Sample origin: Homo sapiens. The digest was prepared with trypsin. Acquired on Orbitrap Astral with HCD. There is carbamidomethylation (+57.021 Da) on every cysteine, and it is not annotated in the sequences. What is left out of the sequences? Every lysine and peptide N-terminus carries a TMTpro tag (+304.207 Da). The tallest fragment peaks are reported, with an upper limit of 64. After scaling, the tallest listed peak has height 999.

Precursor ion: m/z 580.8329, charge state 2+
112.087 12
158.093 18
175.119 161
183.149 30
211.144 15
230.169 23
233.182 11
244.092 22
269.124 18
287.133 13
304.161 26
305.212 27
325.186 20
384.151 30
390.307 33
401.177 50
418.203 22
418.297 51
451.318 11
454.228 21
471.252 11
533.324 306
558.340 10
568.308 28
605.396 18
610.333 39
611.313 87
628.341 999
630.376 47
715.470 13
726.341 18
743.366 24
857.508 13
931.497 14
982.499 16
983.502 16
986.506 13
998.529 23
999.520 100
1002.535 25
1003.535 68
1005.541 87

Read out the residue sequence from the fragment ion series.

The precursor at m/z 580.8329 with charge 2+ has a neutral mass of 1159.651 Da.

Reading the y ions from the C-terminus, with water plus a proton (19.018) as the start:
y1 175.119: +156.101 = R
y2 304.161: +129.042 = E
y3 418.203: +114.042 = N
y5 628.341: +210.138 = a gap, perhaps L/I + P
y6 743.366: +115.025 = D
Remainder from the last y ion to MH+: 417.29 = L/I with the terminal +304.21

b series (read from the N-terminus; start 1.007, a proton):
b1 418.297: +417.290 = L/I with the terminal +304.21
b2 533.324: +115.027 = D
b3 630.376: +97.052 = P
b5 857.508: +227.132 = a gap, perhaps A + R, or L/I + N, or Q + V
Subtracting water and the last b ion from MH+: 285.14 = a gap, perhaps E + R, or V + W

From b 630.376, y 418.203 and the neutral mass: 113.09 = L/I

IDPINER matches; calculated mass 1159.652 Da. Telling L from I takes more than these masses.

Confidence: secure, 99%
Marked peaks: 175.119: y1, 304.161: y2, 418.203: y3, 628.341: y5, 743.366: y6, 418.297: b1, 533.324: b2, 630.376: b3, 857.508: b5, 158.093: y1-NH3, 287.133: y2-NH3, 401.177: y3-NH3, 610.333: y5-H2O, 611.313: y5-NH3, 726.341: y6-NH3, 390.307: a1, 183.149: int PI-CO, 211.144: int PI, 244.092: int NE, 325.186: int PIN, 454.228: int PINE, 112.087: imm(R-NH3), 305.212: whole tag